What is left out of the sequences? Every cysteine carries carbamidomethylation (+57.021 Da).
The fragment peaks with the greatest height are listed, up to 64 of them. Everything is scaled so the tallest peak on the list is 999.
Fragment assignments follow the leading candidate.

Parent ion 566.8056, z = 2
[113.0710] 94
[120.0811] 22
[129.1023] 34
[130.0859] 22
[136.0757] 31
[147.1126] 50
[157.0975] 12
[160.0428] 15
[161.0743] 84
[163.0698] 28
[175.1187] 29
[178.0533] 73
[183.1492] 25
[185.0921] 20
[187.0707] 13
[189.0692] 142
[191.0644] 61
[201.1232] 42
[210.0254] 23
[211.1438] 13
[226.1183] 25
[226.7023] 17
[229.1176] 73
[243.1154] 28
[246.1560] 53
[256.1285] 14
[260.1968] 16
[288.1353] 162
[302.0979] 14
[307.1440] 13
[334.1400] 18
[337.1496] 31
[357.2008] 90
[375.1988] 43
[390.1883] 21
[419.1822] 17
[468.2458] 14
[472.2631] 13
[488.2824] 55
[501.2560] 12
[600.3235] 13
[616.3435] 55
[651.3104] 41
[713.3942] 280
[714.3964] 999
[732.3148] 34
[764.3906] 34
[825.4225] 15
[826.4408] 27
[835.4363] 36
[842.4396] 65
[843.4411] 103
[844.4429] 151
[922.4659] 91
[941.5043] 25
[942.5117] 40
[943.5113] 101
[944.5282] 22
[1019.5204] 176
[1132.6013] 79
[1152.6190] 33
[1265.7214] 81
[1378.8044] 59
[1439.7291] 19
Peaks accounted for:
129.10 y1-H2O
130.09 y1-NH3
147.11 y1
183.15 a2
211.14 b2
307.14 y2
501.26 y10-H2O++
651.31 y6
764.39 y7
835.44 y8
922.47 y9
1019.52 y10
1132.60 prec
Hits:
- LPSALTATACK (prob. 90%)
Mods: only the fixed ones; Formula: C48H85N13O16S; Calculated monoisotopic mass: 1131.5958 Da; Error: +0.8 ppm; Intensity explained: 15%; Cleavages seen: 7 of 10; Protein's organism: Homo sapiens; Neutral mass: 1131.597 Da; Residues the ladder does not order: T6-A9

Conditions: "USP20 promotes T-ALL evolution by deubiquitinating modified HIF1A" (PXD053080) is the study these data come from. Sample origin: Homo sapiens. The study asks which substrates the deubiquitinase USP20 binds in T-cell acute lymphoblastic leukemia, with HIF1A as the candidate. The sample: material: cell lysate immunoprecipitate; genotype: USP20-Flag overexpression; treatment: control IgG pull-down. The protein sample was treated with trypsin for digestion. MS instrument: Orbitrap Exploris 480. Fragment peaks have been charge-reduced to 1+ wherever their charge could be determined.